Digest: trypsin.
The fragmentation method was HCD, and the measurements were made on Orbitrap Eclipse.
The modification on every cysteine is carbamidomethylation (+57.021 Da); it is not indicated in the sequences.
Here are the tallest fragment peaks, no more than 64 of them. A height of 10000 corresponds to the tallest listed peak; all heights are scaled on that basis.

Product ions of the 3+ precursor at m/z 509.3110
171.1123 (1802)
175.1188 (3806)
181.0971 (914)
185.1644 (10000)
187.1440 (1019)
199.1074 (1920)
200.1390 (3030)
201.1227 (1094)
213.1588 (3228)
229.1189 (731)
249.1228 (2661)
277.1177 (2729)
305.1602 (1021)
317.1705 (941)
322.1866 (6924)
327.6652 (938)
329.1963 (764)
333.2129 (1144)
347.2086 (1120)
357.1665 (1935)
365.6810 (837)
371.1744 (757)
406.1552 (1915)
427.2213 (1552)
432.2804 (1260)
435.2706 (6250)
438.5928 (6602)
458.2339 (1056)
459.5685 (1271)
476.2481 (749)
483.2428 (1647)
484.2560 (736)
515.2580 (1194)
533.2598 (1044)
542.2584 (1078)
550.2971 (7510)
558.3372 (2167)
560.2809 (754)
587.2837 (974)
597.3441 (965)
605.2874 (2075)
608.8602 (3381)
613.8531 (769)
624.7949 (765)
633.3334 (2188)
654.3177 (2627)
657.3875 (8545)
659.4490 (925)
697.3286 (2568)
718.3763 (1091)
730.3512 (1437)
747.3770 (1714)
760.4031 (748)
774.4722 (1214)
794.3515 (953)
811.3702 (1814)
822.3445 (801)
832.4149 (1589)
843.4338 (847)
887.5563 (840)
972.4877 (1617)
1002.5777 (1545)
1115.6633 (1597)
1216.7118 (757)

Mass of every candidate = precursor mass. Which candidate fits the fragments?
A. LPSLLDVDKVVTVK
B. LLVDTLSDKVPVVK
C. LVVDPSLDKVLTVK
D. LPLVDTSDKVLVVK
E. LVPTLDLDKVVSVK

E
Match counts for b and y ions: 4 for A, 0 for B, 2 for C, 1 for D and 12 for E.

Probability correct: 99%
Explained peaks:
| m/z | ion |
|---|---|
| 185.1644 | a2 |
| 213.1588 | b2 |
| 333.2129 | y3 |
| 427.2213 | internal PTLD |
| 432.2804 | y4 |
| 435.2706 | y8-H2O^2 |
| 438.5928 | y12^3 |
| 558.3372 | y10^2 |
| 608.8602 | y11^2 |
| 657.3875 | y12^2 |
| 659.4490 | y6 |
| 774.4722 | y7 |
| 887.5563 | y8 |
| 1002.5777 | y9 |
| 1115.6633 | y10 |
| 1216.7118 | y11 |
Further peaks fit a co-eluting peptide: AKFEELNM[+15.9949]DLFR (3+, m/z 510.25): y1 175.1188, b2 200.1390, y2 322.1866, b3 347.2086, b4 476.2481, y4 550.2971, y5 697.3286, b6 718.3763, y6 811.3702, b7 832.4149